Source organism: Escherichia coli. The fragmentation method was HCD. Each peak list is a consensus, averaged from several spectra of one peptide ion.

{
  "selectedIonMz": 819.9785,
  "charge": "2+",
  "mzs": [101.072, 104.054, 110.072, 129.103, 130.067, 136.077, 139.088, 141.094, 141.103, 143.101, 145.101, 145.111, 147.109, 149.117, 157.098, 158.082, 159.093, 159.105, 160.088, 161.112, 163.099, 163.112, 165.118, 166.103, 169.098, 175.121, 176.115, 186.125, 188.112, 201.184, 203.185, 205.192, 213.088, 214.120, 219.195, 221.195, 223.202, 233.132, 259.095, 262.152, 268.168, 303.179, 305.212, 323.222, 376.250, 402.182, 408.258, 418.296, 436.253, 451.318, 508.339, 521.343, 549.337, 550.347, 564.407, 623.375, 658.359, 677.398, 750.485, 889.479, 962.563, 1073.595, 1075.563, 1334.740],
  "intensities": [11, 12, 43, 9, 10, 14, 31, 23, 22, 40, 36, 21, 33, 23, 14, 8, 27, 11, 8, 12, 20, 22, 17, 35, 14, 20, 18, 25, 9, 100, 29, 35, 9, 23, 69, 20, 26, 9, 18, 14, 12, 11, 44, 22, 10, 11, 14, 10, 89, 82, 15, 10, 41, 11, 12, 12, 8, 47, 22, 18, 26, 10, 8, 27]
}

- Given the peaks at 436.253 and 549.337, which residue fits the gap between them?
  The residue mass of leucine or isoleucine (L/I) is 113.084, which matches the gap of 113.084.

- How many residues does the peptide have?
  Residue count: 8.

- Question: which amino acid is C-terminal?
  Lysine, i.e. K.

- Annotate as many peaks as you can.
  - y1 +K(itraq8), 451.318
- y2 +L, 564.407
- y3 +W, 750.485
- y5 +PD, 962.563
- b1 +(itraq8)-M, 436.253
- b2 +I, 549.337
- b3 +Q, 677.398
- b5 +PD, 889.479
- b6 +W, 1075.563
- y6-NH3, 1073.595
- a1, 408.258
- a2, 521.343
- imm Q, 101.072
- imm M, 104.054
- imm W, 159.093
- whole tag, 305.212
- b2 isotope, 550.347

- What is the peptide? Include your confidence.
  (itraq8)-MIQPDWLK(itraq8)
How sure: 99%
Not ruled out: none in contention

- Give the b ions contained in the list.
  b1, b2, b3, b5 and b6.

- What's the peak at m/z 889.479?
  That peak, m/z 889.479, is b5: the first 5 residues (MIQPD), charge 1+.

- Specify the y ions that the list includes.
  y1, y2, y3 and y5.

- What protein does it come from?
  Sensor protein PhoQ (phoQ, P23837), residues 108 to 115.